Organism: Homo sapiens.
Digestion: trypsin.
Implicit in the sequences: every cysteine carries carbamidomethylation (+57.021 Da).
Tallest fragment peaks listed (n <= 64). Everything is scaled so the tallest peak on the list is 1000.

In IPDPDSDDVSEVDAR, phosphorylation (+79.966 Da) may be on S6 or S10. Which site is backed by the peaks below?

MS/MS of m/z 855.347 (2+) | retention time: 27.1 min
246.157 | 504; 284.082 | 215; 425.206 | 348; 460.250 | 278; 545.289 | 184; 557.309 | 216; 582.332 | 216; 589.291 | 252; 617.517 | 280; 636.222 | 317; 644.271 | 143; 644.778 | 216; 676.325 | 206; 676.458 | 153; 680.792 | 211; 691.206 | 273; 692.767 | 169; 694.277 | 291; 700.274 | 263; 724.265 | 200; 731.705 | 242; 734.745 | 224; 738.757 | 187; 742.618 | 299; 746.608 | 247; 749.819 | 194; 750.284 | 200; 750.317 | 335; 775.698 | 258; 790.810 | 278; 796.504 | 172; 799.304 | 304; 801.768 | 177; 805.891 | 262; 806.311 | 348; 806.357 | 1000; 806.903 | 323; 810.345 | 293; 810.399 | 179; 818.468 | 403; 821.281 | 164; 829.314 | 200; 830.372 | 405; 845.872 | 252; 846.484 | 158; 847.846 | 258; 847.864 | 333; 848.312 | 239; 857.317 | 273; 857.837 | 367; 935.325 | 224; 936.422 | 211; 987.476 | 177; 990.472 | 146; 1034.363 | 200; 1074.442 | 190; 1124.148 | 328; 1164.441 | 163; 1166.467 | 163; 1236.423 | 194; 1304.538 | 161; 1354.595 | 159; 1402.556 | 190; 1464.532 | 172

S6 fits y6+ at 676.325 and b9+ at 1034.363; the alternative, S10, fails to. Modified at S6: IPDPDS[Phospho]DDVSEVDAR.

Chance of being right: 95%
Peak assignments: y2+ (246.157) | y4+ (460.250) | y5+ (589.291) | y6+ (676.325) | y12++ (692.767) | y14-H3PO4++ (749.819) | y13++ (750.284) | y14-H3PO4++ isotope (750.317) | parent-H3PO4++ (806.357) | b9+ (1034.363) | b13+ (1464.532)